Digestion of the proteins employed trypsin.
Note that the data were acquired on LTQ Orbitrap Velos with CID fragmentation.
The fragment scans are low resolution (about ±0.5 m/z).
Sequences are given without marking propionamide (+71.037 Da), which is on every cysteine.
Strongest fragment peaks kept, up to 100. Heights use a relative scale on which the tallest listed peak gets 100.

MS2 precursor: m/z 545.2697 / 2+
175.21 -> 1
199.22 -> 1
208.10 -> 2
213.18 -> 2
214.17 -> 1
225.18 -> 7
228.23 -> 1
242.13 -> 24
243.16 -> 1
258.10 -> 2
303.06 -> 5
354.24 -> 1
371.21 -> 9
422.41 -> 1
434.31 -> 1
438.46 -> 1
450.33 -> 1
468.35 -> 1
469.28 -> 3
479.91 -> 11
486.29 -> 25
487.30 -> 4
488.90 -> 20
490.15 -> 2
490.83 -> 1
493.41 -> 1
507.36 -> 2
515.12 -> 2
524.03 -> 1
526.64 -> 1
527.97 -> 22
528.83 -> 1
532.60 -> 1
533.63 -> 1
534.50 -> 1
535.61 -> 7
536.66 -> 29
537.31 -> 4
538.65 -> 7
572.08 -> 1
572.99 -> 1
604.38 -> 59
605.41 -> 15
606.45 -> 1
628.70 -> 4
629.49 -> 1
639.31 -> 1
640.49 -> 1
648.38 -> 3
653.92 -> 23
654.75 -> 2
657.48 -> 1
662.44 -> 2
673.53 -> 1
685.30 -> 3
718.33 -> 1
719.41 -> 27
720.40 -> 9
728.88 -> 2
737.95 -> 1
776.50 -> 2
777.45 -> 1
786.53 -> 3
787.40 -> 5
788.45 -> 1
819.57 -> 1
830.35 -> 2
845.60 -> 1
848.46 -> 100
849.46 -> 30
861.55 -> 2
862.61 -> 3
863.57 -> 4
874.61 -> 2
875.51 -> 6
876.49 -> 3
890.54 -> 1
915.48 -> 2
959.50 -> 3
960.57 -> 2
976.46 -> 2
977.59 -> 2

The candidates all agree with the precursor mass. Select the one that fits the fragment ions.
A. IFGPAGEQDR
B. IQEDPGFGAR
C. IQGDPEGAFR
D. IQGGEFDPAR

B, namely IQEDPGFGAR.

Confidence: very high, 99%
Ion assignments: 225.18 b2-17 | 242.13 b2 | 371.21 b3 | 469.28 b4-17 | 479.91 y9-18(2+) | 486.29 b4 | 487.30 b4 M+1 | 488.90 y9(2+) | 507.36 y5 | 604.38 y6 | 605.41 y6 M+1 | 719.41 y7 | 720.40 y7 M+1 | 787.40 b7 | 788.45 b7 M+1 | 830.35 y8-18 | 848.46 y8 | 849.46 y8 M+1 | 959.50 y9-17 | 960.57 y9-17 M+1